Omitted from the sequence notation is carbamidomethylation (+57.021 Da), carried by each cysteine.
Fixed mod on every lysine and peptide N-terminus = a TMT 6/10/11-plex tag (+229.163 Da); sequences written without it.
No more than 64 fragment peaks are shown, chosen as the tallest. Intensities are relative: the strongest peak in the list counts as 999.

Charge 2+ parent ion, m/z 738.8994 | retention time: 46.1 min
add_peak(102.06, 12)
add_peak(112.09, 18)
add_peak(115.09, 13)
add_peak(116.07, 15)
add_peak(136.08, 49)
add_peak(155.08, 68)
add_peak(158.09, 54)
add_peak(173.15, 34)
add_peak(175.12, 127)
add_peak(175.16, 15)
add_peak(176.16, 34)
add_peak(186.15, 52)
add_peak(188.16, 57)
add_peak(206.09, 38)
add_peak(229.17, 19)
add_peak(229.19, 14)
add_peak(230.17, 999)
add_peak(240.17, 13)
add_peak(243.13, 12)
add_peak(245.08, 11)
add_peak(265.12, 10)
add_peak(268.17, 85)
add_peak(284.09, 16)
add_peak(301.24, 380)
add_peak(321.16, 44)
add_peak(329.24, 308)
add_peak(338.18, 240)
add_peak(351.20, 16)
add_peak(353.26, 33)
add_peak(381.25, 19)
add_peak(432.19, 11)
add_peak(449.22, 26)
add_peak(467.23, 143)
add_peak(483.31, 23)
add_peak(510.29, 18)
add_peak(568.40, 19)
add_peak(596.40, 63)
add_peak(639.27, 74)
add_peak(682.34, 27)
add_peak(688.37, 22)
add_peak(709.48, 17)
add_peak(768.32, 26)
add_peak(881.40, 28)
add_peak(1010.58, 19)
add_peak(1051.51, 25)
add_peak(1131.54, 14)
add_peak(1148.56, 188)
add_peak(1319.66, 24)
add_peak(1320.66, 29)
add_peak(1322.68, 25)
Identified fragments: 175.12 (y1+ +R), 338.18 (y2+ +Y), 467.23 (y3+ +E), 639.27 (y5+ +GN[Deamidated]), 768.32 (y6+ +E), 881.40 (y7+ +I), 1051.51 (y9+ +GL), 1148.56 (y10+ +P), 329.24 (b1+ +V), 483.31 (b3+ +PG), 596.40 (b4+ +L), 709.48 (b5+ +I), 1010.58 (b8+ +EGN[Deamidated]), 158.09 (y1-NH3+), 321.16 (y2-NH3+), 449.22 (y3-H2O+), 1131.54 (y10-NH3+), 301.24 (a1+), 568.40 (a4+), 155.08 (int(PG)), 243.13 (int(IE)), 245.08 (int(N[Deamidated]E)), 268.17 (int(PGL)), 381.25 (int(PGLI)), 510.29 (int(PGLIE)), 102.06 (imm. E), 112.09 (imm. R-NH3), 136.08 (imm. Y), 230.17 (tag ion)
Likeliest peptide: VPGLIEGN[Deamidated]EYR (very high)
Modifications: deamidation on N8
Molecular formula: C63[13C]4H106N15[15N]O21
Monoisotopic mass: 1475.7823 Da
Mass error: +1.3 ppm
Share of listed intensity explained: 86%
Bonds covered: 9 of 10
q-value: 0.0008
From protein: Titin (Ttn, A2ASS6)
Species: Mus musculus

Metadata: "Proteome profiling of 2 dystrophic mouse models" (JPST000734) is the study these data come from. The sample was prepared from Mus musculus. Proteins were proteolysed with trypsin. For these measurements the instrument was Q Exactive and fragmentation was done by HCD.